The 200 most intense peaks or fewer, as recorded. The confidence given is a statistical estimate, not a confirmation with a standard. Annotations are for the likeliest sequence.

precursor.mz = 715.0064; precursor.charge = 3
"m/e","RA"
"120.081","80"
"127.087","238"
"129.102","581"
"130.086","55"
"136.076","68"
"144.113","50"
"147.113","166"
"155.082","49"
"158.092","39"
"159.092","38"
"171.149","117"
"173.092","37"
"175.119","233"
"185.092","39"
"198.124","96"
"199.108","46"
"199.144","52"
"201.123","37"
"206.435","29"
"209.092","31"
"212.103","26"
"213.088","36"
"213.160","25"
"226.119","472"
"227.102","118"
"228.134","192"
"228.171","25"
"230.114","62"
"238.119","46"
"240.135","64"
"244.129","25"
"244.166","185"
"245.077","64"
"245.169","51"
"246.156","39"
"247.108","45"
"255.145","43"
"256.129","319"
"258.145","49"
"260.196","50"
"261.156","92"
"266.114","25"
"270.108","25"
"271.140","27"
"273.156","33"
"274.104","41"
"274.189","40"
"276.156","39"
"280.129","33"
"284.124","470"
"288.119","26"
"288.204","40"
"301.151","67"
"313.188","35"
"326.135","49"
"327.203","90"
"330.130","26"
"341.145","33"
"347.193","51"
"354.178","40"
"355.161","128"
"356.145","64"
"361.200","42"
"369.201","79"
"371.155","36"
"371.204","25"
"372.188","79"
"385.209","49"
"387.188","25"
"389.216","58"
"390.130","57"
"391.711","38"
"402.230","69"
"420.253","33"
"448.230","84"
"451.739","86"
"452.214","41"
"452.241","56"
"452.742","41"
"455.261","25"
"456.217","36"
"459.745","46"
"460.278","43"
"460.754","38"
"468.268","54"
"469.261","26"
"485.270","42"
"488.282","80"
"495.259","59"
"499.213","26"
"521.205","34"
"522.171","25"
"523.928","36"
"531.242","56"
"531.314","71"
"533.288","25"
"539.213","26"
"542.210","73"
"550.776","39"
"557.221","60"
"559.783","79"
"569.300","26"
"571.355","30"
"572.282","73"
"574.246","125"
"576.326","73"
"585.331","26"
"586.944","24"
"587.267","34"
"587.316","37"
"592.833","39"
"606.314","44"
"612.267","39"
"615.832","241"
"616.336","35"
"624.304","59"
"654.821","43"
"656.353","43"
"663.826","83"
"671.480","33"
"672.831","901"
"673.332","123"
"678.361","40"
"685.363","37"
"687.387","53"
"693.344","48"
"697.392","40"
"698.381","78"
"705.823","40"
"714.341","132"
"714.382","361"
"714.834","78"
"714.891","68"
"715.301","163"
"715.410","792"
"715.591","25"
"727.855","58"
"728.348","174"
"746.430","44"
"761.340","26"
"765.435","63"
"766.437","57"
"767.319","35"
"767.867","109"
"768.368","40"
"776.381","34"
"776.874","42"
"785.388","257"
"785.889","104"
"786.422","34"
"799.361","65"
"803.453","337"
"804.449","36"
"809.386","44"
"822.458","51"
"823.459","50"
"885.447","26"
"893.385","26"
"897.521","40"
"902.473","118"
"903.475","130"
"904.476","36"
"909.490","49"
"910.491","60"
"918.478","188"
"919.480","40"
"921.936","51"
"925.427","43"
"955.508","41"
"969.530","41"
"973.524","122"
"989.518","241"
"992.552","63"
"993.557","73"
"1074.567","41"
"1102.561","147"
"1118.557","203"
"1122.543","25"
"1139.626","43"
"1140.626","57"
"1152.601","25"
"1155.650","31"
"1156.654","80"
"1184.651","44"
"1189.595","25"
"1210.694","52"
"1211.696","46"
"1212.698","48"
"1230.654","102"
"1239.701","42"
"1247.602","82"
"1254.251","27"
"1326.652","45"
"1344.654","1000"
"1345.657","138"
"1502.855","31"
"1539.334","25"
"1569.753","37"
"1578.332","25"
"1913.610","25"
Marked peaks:
175.12  y(1) +R
361.20  y(2) +W
448.23  y(3) +S
576.33  y(4) +K
746.43  y(6) +GL
803.45  y(7) +G
402.23  y(7)^2
918.48  y(8) +D
459.75  y(8)^2
989.52  y(9) +A
495.26  y(9)^2
1118.56  y(10) +E
559.78  y(10)^2
1247.60  y(11) +E
624.30  y(11)^2
1344.65  y(12) +P
672.83  y(12)^2
1569.75  y(14) +PQ
785.39  y(14)^2
921.94  y(17)^2 +ASD
301.15  b(2) +(carb)-KE
372.19  b(3) +A
230.11  b(4)^2 +S
574.25  b(5) +D
799.36  b(7) +PQ
158.09  y(1)-17
786.42  y(7)-17
550.78  y(10)-18^2
1326.65  y(12)-18
663.83  y(12)-18^2
727.86  y(13)-18^2
728.35  y(13)-17^2
776.38  y(14)-18^2
776.87  y(14)-17^2
284.12  b(2)-17
354.18  b(3)-18
355.16  b(3)-17
557.22  b(5)-17
144.11  a(1)
273.16  a(2)
185.09  internal DP-28
198.12  internal PQ-28
199.11  internal PE-28
209.09  internal PE-18
213.09  internal DP
226.12  internal PQ
227.10  internal PE
228.13  internal GGL
270.11  internal EAS-18
274.10  internal ASD
288.12  internal EAS
330.13  internal EEA
341.15  internal DPQ
356.15  internal PEE
371.16  internal ASDP
452.21  internal PQPE
542.21  internal PEEAD
159.09  imm(W)
673.33  y(12)^2 13C
785.89  y(14)^2 13C
919.48  y(8) 13C
1345.66  y(12) 13C
Sequence: (carb)-KEASDPQPEEADGGLKSWR - secure
Modifications: carbamylation on the N-terminus
Monoisotopic mass: 2141.9978 Da
Mass error: -0.2 ppm
Species: Homo sapiens
Residues whose order the peaks leave open: K1-E2, P6-Q7, G14-L15

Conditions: The sample under study is from Homo sapiens. Sample details: clinical group: histologically normal; time: adult; material: natural killer cells; extract: basic reversed-phase peptide fractionation; method: basic reversed-phase fractionation, LTQ Orbitrap Elite; fraction: 16. The protein sample was treated with trypsin for digestion. Acquired with HCD fragmentation.